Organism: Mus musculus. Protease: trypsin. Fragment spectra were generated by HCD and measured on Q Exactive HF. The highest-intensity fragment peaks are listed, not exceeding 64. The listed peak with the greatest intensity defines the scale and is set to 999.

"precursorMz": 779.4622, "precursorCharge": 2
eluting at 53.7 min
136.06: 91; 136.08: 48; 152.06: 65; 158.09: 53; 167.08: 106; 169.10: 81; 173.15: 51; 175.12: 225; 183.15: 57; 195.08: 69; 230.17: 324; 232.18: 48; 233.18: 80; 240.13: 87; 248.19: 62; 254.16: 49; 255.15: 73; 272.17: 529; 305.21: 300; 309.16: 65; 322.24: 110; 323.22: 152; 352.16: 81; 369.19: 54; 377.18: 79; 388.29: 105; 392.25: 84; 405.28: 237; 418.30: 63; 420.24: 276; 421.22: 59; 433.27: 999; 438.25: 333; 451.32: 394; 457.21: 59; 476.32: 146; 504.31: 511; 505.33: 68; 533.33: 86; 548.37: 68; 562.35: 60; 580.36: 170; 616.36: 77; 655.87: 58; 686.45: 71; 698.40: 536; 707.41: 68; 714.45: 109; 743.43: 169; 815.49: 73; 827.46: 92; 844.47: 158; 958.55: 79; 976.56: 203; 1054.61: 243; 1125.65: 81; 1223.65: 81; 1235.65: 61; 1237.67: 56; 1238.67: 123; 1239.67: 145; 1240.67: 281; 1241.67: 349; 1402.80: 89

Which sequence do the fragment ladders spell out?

Precursor m/z 779.4622, charge 2+, neutral mass 1556.910 Da.

y series, reading in from the C-terminus, initial value water plus a proton (19.018):
y1 451.32: +432.30 = K(+304.21)
y2 580.36: +129.04 = E
y3 743.43: +163.07 = Y
y4 844.47: +101.04 = T
y6 1054.61: +210.14 = a gap, perhaps L/I + P
y7 1125.65: +71.04 = A
From the last y ion to the whole peptide (MH+): 432.27 = Q with the terminal +304.21

Stepping through the b ions from the N-terminus, beginning from a proton (1.007):
b1 433.27: +432.26 = Q with the terminal +304.21
b2 504.31: +71.04 = A
b4 714.45: +210.14 = a gap, perhaps L/I + P
b5 815.49: +101.04 = T
MH+ - H2O - last b ion: 724.42 = a stretch that the mass alone does not identify

Putting the steps together: (tmtpro)-QA[gap 210.14]TYEK(tmtpro). This is not a full sequence.

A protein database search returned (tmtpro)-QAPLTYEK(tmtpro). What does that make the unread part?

210.14 = PL (calculated 210.137)
The whole peptide comes to 1556.906 Da, against 1556.910 measured.

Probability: 0.99
Annotated peaks:
b1 433.27
b2 504.31
y1 451.32
tag ion 305.21
y6 1054.61
a1 405.28
y2 580.36
y3 743.43
y4 844.47
a2 476.32
b4 714.45
y7 1125.65
b5 815.49
a4 686.45
y2-H2O 562.35
Y immonium 136.08